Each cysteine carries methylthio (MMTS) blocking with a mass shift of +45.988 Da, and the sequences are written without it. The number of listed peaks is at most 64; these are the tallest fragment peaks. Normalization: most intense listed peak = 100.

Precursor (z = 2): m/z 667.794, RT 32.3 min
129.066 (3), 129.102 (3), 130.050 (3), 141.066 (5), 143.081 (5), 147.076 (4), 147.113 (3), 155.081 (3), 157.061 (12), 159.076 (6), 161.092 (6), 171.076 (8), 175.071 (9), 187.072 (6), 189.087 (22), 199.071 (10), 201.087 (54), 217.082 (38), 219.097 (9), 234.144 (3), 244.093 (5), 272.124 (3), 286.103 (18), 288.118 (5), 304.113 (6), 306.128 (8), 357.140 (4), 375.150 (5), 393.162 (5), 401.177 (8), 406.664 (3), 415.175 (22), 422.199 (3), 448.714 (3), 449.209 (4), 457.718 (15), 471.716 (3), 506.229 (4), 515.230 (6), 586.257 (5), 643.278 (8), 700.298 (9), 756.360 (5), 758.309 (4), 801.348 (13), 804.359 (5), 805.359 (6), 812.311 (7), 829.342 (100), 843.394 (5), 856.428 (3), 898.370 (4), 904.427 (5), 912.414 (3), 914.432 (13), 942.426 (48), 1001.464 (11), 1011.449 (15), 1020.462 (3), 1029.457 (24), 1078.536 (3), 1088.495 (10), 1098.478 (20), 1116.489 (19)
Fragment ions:
m/z 147.076: int. SS-28
m/z 157.061: int. SS-18
m/z 159.076: a2
m/z 175.071: int. SS
m/z 187.072: b2
m/z 189.087: int. SE-28
m/z 199.071: int. SE-18
m/z 201.087: y2-18
m/z 217.082: int. SE
m/z 219.097: y2
m/z 244.093: int. DQ
m/z 286.103: int. SSE-18
m/z 288.118: y3-18
m/z 304.113: int. SSE
m/z 306.128: y3
m/z 375.150: y4-18
m/z 393.162: y4
m/z 406.664: b7-17^2+
m/z 415.175: b7^2+
m/z 471.716: b8^2+
m/z 506.229: b9-18^2+
m/z 515.230: b9^2+
m/z 586.257: b5
m/z 700.298: b6
m/z 801.348: a7
m/z 812.311: b7-17
m/z 829.342: b7
m/z 914.432: a8
m/z 942.426: b8
m/z 1001.464: a9
m/z 1011.449: b9-18
m/z 1020.462: y9
m/z 1029.457: b9
m/z 1088.495: a10
m/z 1098.478: b10-18
m/z 1116.489: b10
Hits:
1. ADQDRNEISSEA [very strong]
Molecular formula: C51H83N17O25 | Theoretical neutral mass: 1333.5746 Da | Cleavages seen: 8 of 11 | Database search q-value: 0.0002 | Stretches of unproven order: A1-D2, D4-R5, E11-A12

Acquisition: Organism of origin: Marchantia polymorpha. Digest: trypsin. Spectra were acquired by HCD fragmentation; the instrument was Orbitrap Exploris 480.